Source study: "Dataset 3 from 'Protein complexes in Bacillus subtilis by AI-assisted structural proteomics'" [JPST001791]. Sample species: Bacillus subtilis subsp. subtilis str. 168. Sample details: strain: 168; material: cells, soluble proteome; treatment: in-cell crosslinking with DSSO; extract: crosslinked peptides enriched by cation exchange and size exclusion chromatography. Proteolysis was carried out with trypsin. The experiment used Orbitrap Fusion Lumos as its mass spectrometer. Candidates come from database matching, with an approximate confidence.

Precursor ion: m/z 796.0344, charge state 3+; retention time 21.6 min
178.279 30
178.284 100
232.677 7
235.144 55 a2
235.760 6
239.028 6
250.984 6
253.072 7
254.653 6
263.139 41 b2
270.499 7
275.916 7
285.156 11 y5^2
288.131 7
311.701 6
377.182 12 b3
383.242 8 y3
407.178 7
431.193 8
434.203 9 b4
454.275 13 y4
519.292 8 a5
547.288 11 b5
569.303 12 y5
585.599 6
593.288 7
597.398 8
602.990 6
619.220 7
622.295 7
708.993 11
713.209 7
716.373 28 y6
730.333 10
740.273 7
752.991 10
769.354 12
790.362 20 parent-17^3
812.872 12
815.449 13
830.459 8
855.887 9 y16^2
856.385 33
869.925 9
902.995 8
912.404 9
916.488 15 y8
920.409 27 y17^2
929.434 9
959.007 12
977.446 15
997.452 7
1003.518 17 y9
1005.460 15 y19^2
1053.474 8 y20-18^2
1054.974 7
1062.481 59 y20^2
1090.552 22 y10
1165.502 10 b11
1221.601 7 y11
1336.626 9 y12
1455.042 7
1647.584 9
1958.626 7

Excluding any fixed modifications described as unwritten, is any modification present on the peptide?
None.

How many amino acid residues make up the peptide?
22 residues.

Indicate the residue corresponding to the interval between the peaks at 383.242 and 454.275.
They sit 71.033 apart, and that matches alanine (A) (residue mass 71.037).

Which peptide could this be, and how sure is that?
{"YVNGLESSAEDMSSSLFDAHVK": "99%"}

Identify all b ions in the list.
b2, b3, b4, b5 and b11.

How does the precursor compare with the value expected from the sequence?
theoretical_mz=796.0338; error=+0.8 ppm.